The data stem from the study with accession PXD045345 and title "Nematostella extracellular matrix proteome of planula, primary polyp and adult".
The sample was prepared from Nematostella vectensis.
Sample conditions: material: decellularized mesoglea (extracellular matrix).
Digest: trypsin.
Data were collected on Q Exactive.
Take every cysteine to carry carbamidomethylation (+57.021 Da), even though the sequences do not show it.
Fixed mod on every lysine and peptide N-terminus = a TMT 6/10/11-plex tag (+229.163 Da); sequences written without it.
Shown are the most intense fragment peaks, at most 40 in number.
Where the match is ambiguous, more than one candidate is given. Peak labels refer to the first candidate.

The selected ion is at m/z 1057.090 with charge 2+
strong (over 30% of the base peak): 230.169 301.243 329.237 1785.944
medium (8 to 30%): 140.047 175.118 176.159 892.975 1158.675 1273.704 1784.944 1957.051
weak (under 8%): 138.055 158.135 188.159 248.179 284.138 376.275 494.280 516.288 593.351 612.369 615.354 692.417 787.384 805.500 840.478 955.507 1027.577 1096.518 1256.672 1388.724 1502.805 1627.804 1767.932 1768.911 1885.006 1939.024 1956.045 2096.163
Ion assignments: 175.118 -> y1, 516.288 -> y4, 615.354 -> y5, 1158.675 -> y8, 1273.704 -> y9, 1388.724 -> y10, 1784.944 -> y13, 892.975 -> y13^2, 329.237 -> b1, 612.369 -> b3, 840.478 -> b5, 955.507 -> b6, 1256.672 -> y9-NH3, 1767.932 -> y13-NH3, 301.243 -> a1, 284.138 -> internal PW, 230.169 -> whole tag
Possible peptides:
1. VPWLDDKGEVQVNR (prob. 0.99)
Formula: C89[13C]8H155N23[15N]2O27
Calculated monoisotopic mass: 2112.1733 Da
Matched intensity: 60%
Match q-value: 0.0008
Neutral mass: 2112.165 Da